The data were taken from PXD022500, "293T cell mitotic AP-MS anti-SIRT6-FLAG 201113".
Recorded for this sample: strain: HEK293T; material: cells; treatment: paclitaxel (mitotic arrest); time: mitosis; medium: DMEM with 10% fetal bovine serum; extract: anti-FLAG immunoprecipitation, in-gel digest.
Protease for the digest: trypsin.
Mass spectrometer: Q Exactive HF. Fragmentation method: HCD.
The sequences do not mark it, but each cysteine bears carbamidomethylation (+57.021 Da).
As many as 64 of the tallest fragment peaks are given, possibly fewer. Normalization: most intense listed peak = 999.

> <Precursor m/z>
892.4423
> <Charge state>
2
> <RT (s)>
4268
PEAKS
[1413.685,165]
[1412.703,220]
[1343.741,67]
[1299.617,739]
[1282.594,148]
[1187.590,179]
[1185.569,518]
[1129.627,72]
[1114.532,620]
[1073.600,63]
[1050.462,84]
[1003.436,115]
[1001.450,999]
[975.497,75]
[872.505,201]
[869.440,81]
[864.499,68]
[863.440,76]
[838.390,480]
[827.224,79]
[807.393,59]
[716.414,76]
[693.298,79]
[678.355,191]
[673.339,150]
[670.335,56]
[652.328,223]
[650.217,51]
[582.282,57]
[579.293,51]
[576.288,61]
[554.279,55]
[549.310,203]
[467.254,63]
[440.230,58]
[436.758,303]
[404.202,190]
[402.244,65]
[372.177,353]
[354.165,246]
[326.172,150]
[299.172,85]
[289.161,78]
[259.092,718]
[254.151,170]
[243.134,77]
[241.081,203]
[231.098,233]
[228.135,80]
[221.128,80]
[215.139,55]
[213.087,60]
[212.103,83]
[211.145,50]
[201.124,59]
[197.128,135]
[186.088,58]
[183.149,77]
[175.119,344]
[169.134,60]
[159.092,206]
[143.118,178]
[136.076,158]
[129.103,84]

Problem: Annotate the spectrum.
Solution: immonium Y at 136.076; y1 at 175.119; NA internal at 186.088; EL-CO internal at 215.139; LN internal at 228.135; a2 at 231.098; b2-H2O at 241.081; EL internal at 243.134; b2 at 259.092; y2 at 289.161; LNA internal at 299.172; b3-H2O at 354.165; b3 at 372.177; y3 at 402.244; b4-H2O at 467.254; y4 at 549.310; b5-NH3 at 582.282; b6-H2O at 652.328; b6 at 670.335; y5 at 678.355; y6 at 838.390; y7 at 1001.450; y8 at 1114.532; y9 at 1185.569; y10-NH3 at 1282.594; y10 at 1299.617; y11 at 1412.703

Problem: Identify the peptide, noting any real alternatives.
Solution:
* EELLNALYCEFINR, 99%